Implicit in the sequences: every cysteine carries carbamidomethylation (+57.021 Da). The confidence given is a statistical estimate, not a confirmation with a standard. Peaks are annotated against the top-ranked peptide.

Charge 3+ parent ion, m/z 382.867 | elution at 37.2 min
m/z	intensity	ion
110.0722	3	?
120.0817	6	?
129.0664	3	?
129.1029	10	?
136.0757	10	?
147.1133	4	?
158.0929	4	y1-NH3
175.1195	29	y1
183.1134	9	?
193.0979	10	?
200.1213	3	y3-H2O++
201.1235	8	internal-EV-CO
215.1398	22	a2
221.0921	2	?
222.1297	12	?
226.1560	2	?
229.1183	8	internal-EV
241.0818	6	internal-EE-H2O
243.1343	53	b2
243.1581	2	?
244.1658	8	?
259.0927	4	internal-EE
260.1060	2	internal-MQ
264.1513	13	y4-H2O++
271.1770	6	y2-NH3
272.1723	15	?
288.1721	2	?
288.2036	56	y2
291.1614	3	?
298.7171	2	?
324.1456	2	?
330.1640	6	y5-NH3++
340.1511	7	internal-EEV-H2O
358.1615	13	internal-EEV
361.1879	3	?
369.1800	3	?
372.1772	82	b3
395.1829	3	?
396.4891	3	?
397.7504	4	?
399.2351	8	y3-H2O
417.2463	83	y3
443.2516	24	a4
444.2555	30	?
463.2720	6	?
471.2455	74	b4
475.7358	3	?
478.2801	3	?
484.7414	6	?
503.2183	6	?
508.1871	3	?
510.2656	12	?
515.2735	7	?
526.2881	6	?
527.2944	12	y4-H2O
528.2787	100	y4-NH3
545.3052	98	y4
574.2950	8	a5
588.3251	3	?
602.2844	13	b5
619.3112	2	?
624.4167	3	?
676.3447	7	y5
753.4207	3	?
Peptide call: LEEVMQELR (prob. 0.99)
PTMs: none | Monoisotopic mass: 1145.5751 Da | Explained intensity: 78% | Bond coverage: 7 of 8 | Organism: Homo sapiens | Precursor neutral mass: 1145.579 Da | Stretches of unproven order: L1-E2

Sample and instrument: The sample was sourced from Homo sapiens. Proteolysis: trypsin. Acquired with HCD fragmentation.